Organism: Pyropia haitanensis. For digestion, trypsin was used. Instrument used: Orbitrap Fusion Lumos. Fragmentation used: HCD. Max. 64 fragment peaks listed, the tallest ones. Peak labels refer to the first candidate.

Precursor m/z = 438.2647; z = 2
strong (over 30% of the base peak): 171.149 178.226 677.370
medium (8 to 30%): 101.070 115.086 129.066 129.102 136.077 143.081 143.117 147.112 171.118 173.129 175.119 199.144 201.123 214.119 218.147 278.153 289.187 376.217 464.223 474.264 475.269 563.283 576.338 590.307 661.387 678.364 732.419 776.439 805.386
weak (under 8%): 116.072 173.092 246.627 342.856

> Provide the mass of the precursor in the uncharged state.
Using (m/z − 1.00728) × 2, the mass is 874.515 Da.

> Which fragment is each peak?
115.09  int(AA-CO)
129.10  y1-H2O
143.08  int(AA)
147.11  y1
171.15  a2
199.14  b2
201.12  y2-NH3
218.15  y2
289.19  y3
376.22  y4
576.34  y6
677.37  y7
776.44  y8

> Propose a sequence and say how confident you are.
  VVTTVSAAK [0.99]

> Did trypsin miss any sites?
None.

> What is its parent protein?
Uncharacterized protein (I4F81_009776, A0ACC3CAT5, Pyropia yezoensis), residues 164 to 172.

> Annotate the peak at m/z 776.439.
The signal at m/z 776.439 is annotated y8: the last 8 residues (VTTVSAAK), charge 1+.